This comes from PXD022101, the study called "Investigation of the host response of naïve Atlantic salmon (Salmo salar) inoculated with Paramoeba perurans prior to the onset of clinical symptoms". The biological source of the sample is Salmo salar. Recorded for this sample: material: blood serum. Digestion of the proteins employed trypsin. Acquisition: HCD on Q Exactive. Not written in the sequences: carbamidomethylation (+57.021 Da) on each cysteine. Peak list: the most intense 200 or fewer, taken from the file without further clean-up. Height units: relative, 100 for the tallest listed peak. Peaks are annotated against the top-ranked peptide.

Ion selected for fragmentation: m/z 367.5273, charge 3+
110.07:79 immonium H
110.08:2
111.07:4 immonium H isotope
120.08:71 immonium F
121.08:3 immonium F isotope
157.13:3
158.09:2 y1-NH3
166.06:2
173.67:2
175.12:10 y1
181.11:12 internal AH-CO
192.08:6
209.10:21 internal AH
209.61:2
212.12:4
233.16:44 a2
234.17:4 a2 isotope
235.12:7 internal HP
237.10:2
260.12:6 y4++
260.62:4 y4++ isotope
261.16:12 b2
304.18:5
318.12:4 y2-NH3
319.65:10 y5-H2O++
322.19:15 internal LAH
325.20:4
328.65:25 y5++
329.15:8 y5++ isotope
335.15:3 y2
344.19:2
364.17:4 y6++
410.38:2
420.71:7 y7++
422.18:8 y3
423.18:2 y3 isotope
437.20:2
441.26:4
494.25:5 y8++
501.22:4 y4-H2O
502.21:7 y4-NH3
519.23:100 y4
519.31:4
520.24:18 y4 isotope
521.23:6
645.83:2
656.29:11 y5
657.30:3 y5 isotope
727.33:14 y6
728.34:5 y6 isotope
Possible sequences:
1. LFLAHPSCR	99%
Elemental formula: C49H77N15O12S; Calculated monoisotopic mass: 1099.5597 Da; Intensity explained: 91%; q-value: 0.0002; Order taken from the database: none